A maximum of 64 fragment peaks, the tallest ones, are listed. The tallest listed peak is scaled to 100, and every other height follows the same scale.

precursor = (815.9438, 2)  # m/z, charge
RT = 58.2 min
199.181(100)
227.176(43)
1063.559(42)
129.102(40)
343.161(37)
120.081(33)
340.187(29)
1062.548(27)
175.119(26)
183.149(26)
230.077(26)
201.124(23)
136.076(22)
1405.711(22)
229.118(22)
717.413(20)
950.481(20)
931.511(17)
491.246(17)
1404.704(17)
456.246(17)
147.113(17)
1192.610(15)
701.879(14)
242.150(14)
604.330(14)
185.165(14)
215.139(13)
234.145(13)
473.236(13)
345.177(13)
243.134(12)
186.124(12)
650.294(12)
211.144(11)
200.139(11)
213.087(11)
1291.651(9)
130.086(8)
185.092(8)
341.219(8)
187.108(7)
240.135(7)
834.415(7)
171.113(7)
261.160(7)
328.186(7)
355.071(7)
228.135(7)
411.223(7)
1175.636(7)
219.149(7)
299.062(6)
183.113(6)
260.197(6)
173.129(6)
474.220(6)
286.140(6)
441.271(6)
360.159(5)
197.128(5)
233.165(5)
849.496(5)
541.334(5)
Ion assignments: y1-H2O (129.102) | y1-NH3 (130.086) | y1 (147.113) | a2 (199.181) | b2 (227.176) | y2 (234.145) | internal-DVL (328.186) | b3 (341.219) | internal-IND (343.161) | y3-H2O (345.177) | internal-DLM (360.159) | internal-DVLL (441.271) | b4 (456.246) | y4-H2O (473.236) | y4-NH3 (474.220) | y4 (491.246) | y5 (604.330) | y6 (717.413) | y8 (931.511) | y9 (1062.548) | y10 (1175.636) | y12 (1404.704) | y12 isotope (1405.711)
Proposed peptide: LINDLMDVLLQESK [99%]
Calculated monoisotopic mass: 1629.8648 Da
Mass error: +5.1 ppm
Share of listed intensity explained: 47%
Cleavages seen: 10 of 13
Protein: FlgN family protein (Cthe_2245, A3DHL8)
Location: 5-18
Species: Acetivibrio thermocellus
Measured neutral mass: 1629.873 Da

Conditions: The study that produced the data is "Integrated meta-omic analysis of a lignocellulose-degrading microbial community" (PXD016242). Sample conditions: organism: SEM1b microbial consortium (Ruminiclostridium thermocellum, Coprothermobacter proteolyticus, Methanothermobacter thermautotrophicus and others); material: cells from culture; medium: spruce cellulose medium; time: 13 h. Peptides were generated by digestion with trypsin. Spectra were recorded on Q Exactive using HCD fragmentation.